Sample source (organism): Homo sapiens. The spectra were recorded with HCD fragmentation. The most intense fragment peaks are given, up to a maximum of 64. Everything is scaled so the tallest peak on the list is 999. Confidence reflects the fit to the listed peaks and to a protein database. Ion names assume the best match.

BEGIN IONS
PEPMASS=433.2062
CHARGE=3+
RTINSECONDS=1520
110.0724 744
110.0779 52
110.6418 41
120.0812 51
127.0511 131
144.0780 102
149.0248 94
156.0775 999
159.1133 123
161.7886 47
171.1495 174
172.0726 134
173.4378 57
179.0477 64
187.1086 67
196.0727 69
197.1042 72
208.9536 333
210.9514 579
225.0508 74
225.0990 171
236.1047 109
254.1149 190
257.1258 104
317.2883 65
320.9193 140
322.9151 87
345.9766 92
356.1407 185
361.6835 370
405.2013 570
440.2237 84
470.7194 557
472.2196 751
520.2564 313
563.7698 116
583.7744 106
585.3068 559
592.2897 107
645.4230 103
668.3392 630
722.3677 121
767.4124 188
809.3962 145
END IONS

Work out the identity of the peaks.
immonium H (110.0724), a2 (144.0780), y1 (156.0775), internal-SV-CO (159.1133), b2 (172.0726), internal-SV (187.1086), internal-SH-CO (197.1042), internal-SH (225.0990), y2 (257.1258), internal-MSH (356.1407), y7^2+ (361.6835), y8^2+ (405.2013), y9^2+ (470.7194), y5 (472.2196), y10^2+ (520.2564), y11^2+ (563.7698), y6 (585.3068), y12^2+ (592.2897), y7 (722.3677), y8 (809.3962)

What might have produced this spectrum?
NGSVMSHLGASTH [secure, 99%]

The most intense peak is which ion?
Assignment for m/z 156.0775: y1, i.e. the last residue (H), charge 1+.